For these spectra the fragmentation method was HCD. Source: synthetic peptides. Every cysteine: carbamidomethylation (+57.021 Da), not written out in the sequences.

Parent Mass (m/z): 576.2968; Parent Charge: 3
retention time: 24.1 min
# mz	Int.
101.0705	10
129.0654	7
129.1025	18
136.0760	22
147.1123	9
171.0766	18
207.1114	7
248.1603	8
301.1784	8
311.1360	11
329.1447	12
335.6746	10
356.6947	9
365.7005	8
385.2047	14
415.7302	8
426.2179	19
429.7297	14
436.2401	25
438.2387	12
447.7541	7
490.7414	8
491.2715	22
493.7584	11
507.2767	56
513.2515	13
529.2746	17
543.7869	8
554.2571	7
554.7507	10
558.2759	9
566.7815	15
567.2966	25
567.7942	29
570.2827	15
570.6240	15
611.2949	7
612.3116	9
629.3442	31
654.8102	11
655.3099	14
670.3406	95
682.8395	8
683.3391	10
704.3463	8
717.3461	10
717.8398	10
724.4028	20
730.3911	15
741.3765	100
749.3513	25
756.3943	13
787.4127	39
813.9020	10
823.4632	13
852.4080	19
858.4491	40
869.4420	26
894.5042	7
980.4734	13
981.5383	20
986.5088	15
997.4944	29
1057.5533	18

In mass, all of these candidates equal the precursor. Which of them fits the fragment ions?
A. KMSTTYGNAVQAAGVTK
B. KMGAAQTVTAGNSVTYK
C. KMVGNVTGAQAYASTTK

Answer: C
The b and y ions that match come to 2 for A, 3 for B and 19 for C.

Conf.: 0.99
Explained peaks: 101.0705 (imm Q), 129.0654 (internal-GA), 129.1025 (y(1)-H2O+), 136.0760 (imm Y), 147.1123 (y(1)+), 248.1603 (y(2)+), 335.6746 (y(6)++), 356.6947 (b(7)-H2O++), 365.7005 (b(7)++), 385.2047 (b(8)-H2O++), 426.2179 (y(8)-H2O++), 429.7297 (b(9)++), 436.2401 (y(4)+), 490.7414 (y(10)-NH3++), 493.7584 (b(10)++), 507.2767 (y(5)+), 513.2515 (b(5)-NH3+), 529.2746 (b(11)++), 570.6240 (precursor-NH3+++), 612.3116 (b(6)-NH3+), 629.3442 (b(6)+), 670.3406 (y(6)+), 730.3911 (b(7)+), 741.3765 (y(7)+), 787.4127 (b(8)+), 852.4080 (y(8)-NH3+), 858.4491 (b(9)+), 869.4420 (y(8)+), 980.4734 (y(10)-NH3+), 986.5088 (b(10)+), 997.4944 (y(10)+), 1057.5533 (b(11)+)